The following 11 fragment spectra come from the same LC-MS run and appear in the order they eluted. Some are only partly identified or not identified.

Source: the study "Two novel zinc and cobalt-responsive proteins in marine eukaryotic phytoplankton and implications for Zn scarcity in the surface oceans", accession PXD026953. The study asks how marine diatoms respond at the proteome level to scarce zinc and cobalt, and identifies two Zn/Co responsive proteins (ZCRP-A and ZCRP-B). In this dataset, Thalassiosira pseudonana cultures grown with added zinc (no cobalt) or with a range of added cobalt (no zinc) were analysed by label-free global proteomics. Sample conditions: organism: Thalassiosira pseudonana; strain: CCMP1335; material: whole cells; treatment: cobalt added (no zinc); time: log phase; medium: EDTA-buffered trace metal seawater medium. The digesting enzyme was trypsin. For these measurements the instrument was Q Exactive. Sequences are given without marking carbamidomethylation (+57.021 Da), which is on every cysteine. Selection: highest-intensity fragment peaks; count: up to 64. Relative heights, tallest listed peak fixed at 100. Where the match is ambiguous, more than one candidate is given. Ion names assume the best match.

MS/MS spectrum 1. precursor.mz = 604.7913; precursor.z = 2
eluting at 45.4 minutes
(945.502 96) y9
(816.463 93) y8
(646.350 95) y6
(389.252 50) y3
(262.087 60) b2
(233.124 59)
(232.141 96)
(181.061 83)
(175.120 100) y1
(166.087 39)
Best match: NM[Oxidation]EGLEGATIR with an M+2 precursor (confidence 90%)

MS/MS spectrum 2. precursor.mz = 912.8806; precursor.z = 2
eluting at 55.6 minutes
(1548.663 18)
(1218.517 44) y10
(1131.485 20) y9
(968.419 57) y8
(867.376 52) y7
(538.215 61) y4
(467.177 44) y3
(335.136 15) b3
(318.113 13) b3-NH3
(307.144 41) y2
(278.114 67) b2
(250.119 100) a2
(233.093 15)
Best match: NYGSGQSYTSELACCK (confidence 99%)

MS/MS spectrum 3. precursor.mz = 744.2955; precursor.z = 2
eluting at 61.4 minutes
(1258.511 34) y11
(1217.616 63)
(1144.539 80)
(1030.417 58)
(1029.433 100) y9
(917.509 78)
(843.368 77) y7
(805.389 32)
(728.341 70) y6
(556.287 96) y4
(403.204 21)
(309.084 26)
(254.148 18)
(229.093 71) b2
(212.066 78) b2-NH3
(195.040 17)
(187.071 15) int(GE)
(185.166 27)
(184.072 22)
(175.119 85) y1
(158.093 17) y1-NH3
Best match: NNNDGEDGDSFFR with an M+1 precursor (confidence 99%)

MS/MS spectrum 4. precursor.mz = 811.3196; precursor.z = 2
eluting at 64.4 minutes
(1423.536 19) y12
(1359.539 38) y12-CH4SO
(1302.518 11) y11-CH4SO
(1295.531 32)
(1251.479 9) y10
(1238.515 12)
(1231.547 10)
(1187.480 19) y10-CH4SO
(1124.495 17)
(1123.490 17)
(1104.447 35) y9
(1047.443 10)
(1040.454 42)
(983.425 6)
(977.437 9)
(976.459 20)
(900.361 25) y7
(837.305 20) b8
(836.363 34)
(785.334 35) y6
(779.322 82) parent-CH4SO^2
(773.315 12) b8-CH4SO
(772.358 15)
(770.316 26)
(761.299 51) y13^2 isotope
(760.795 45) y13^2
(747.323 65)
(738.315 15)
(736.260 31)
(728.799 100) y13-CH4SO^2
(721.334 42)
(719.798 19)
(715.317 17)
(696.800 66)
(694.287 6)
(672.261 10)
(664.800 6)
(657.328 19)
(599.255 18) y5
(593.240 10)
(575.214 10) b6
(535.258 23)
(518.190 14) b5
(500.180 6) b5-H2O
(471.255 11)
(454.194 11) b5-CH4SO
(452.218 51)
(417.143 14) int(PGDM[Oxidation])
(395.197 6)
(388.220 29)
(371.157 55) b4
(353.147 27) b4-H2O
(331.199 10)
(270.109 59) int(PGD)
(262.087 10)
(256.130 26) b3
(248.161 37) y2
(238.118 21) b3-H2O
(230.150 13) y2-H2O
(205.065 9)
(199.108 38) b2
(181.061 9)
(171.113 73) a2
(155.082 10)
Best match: TPGDM[Oxidation]GFDWM[Dioxidation]GMTK (confidence 65%); or TPGDM[Oxidation]GFDWMGM[Dioxidation]TK (confidence 25%)
Localization is not certain.

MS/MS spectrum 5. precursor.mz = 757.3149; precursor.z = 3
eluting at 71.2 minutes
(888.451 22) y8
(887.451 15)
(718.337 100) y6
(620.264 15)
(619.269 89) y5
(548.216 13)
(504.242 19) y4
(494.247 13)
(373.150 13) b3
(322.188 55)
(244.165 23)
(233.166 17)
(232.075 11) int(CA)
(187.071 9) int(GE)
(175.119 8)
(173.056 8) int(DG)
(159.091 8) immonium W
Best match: WGEGYVCADGN[Deamidated]GDGIVDQNDK (confidence 90%)

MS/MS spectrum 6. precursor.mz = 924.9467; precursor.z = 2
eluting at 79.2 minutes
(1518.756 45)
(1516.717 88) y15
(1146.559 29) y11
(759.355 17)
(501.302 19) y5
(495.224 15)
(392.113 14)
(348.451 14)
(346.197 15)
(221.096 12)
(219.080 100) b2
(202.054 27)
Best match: AM[Oxidation]LPSSVADGESWSGPIK with an M+1 precursor (confidence 60%); or anything else (confidence 40%)

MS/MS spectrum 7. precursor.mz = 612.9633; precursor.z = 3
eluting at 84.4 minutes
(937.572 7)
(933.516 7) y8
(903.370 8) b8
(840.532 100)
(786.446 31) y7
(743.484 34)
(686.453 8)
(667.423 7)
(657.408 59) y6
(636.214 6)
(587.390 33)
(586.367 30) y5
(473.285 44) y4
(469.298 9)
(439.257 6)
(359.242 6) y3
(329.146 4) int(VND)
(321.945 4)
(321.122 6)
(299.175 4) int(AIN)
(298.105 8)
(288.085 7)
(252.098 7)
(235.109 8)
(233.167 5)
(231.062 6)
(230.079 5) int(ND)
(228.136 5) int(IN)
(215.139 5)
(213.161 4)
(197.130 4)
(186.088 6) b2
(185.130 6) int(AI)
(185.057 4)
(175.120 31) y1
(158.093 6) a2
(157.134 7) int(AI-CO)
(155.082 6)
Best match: ANQNM[Oxidation]VNDFEAINALR with an M+1 precursor (confidence 99%)

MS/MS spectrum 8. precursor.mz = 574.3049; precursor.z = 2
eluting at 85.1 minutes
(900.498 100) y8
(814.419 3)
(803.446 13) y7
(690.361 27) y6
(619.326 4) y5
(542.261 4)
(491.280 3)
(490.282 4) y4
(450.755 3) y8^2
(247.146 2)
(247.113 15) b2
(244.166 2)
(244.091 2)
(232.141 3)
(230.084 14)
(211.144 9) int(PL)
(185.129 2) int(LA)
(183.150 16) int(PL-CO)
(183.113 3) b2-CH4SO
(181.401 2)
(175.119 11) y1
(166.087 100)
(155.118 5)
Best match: VM[Oxidation]PLAEMLAR with an M+1 precursor (confidence 99%)

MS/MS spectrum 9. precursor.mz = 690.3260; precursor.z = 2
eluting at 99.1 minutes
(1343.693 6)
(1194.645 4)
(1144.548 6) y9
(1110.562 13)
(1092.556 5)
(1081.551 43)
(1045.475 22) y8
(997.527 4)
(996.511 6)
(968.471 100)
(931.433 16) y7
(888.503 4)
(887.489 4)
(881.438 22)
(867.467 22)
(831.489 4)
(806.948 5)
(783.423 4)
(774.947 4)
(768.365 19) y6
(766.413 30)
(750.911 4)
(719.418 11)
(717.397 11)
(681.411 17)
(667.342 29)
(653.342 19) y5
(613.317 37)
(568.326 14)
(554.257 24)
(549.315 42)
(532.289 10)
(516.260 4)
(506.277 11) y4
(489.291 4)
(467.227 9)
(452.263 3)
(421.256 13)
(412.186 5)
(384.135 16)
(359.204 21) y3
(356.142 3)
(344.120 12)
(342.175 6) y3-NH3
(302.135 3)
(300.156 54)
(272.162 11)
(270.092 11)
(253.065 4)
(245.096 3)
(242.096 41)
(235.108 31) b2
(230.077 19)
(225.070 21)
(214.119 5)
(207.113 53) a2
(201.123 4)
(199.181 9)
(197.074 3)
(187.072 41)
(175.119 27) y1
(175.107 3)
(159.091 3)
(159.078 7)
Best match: SFVNYDFFPSR with an M+1 precursor (confidence 99%)

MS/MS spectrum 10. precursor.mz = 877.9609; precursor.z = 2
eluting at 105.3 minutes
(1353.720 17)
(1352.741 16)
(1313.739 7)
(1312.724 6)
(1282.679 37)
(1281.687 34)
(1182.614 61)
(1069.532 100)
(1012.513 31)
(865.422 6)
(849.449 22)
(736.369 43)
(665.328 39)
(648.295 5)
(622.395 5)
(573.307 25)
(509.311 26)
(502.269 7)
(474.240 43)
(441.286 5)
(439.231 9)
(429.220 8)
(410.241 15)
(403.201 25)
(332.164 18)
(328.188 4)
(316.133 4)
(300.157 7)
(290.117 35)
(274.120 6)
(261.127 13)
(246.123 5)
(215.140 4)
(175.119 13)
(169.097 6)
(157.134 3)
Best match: no peptide assigned

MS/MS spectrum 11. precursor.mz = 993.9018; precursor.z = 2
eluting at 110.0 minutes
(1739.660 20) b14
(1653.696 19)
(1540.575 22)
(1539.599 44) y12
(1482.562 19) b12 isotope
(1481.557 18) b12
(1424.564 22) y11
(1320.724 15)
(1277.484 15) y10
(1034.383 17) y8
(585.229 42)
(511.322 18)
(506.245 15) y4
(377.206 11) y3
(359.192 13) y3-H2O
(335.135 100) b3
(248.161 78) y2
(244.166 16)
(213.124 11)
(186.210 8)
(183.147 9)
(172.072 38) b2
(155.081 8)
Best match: NGYIDFGWDEFDEETK, carrying a sodium ion in place of a proton (+21.982 Da) at an undetermined site (confidence 90%)